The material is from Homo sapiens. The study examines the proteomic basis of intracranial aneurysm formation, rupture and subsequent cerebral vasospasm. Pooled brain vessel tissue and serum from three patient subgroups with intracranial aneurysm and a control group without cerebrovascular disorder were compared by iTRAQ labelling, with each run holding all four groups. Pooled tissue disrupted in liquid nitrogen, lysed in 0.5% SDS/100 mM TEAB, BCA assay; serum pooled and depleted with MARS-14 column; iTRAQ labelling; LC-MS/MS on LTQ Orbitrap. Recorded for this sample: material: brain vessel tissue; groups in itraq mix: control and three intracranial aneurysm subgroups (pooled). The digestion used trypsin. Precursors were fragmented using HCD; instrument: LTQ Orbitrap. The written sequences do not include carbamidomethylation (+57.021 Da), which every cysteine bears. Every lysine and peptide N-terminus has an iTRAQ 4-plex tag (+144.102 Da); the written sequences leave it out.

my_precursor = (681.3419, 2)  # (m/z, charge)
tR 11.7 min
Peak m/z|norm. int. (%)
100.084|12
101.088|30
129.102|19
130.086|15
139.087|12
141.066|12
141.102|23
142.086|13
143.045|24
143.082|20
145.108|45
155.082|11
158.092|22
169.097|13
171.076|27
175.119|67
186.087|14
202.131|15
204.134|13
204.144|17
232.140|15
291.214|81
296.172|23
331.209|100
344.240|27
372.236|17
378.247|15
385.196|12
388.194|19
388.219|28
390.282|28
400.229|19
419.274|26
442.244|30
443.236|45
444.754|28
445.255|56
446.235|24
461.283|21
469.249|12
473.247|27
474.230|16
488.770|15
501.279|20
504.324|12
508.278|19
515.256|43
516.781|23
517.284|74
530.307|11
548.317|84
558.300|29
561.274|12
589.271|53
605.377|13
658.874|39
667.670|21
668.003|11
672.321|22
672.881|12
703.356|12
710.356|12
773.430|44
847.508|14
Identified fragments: y1 +K at 291.21, y2 +S at 378.25, y4 +P(+15.99)G at 548.32, y7 +PGA at 773.43, b1 +G at 202.13, b5 at 589.27, y4-H2O at 530.31, y10-NH3++ at 515.26, b3-H2O at 385.20, a5 at 561.27, intact tag at 145.11
Candidate: GNSGEPGAP(+15.99)GSK
Probability: 40%
Observed mass: 1360.669 Da